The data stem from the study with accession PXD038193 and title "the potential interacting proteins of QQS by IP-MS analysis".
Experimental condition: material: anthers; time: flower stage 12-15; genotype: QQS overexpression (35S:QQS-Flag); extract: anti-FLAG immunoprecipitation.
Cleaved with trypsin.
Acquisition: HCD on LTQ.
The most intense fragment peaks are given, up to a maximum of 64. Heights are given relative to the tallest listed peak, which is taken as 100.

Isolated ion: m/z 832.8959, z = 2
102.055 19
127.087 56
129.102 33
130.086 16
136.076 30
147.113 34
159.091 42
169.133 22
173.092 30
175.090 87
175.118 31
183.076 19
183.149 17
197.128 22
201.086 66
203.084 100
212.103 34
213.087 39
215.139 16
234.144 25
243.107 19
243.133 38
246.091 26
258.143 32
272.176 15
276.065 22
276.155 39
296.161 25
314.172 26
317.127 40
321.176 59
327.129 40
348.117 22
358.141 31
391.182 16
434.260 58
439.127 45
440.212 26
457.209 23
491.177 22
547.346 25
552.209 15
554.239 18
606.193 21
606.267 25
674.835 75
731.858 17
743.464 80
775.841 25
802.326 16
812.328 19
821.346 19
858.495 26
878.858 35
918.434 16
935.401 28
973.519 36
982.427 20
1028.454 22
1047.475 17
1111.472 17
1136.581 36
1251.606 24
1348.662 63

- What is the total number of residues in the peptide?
  It has 15 residues.

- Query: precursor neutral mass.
  The m/z less the proton mass (1.00728), all multiplied by 2, is 1663.777 Da.

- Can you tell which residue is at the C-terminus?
  Lysine, symbol K.

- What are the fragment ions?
  147.113	y1
234.144	y2
321.176	y3
434.260	y4
547.346	y5
743.464	y7
858.495	y8
973.519	y9
1136.581	y10
1251.606	y11
1348.662	y12
674.835	y12++
731.858	y13++
203.084	b2
317.127	b3
129.102	y1-H2O
130.086	y1-NH3
175.090	a2
169.133	int PV-CO
197.128	int PV
212.103	int NP
213.087	int PD
246.091	int MN
327.129	int NPD
491.177	int PDYD
136.076	Imm-Y

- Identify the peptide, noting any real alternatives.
  1. AMNPDYDDPVILSSK (very high)

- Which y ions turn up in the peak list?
  y1, y2, y3, y4, y5, y7, y8, y9, y10, y11, y12 and y13.